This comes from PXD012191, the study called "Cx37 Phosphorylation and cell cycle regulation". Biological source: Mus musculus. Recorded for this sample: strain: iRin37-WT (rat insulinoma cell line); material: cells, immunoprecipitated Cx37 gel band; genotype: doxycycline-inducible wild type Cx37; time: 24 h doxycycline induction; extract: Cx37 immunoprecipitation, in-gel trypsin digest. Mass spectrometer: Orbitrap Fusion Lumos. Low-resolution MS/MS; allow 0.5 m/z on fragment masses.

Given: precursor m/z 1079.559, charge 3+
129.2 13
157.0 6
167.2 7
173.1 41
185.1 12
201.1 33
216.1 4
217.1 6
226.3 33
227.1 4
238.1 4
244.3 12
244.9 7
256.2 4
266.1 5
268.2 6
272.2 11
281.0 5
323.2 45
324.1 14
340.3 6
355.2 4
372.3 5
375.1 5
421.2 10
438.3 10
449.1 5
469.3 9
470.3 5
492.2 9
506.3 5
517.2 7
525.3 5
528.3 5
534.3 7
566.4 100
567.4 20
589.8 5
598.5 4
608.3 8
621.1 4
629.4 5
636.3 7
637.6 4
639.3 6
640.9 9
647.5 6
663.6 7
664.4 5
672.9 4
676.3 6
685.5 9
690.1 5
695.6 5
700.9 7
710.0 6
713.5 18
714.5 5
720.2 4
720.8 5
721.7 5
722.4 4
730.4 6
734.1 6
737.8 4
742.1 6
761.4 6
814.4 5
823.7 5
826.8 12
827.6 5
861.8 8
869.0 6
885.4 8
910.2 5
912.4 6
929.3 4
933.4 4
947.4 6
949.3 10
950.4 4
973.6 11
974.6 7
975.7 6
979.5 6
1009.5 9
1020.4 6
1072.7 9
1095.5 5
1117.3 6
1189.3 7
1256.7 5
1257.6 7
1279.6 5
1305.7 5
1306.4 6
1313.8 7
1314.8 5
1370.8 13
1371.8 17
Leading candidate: (ac)-IPKPST(ph)PPGSSCPPGNILGGPSVFIFPPKPK with an M+1 precursor - likely; IPK(ac)PS(ph)TPPGSSCPPGNILGGPSVFIFPPKPK with an M+1 precursor - unlikely; (ac)-IPKPS(ph)TPPGSSCPPGNILGGPSVFIFPPKPK with an M+1 precursor - unlikely
The fragments leave the site open.
From protein: Ig gamma-3 chain C region (P03987)
Precursor neutral mass: 3235.655 Da (M+1 peak)
What each peak is under the best match: 129.2 = y1-H2O, 226.3 = y2-H2O, 244.3 = y2, 372.3 = y3, 469.3 = y4, 566.4 = y5, 567.4 = y5+i, 713.5 = y6, 826.8 = y7, 827.6 = y7+i, 973.6 = y8, 974.6 = y8+i, 979.5 = b9-H2O, 1072.7 = y9, 1313.8 = y12, 1314.8 = y12+i, 1370.8 = y13, 1371.8 = b13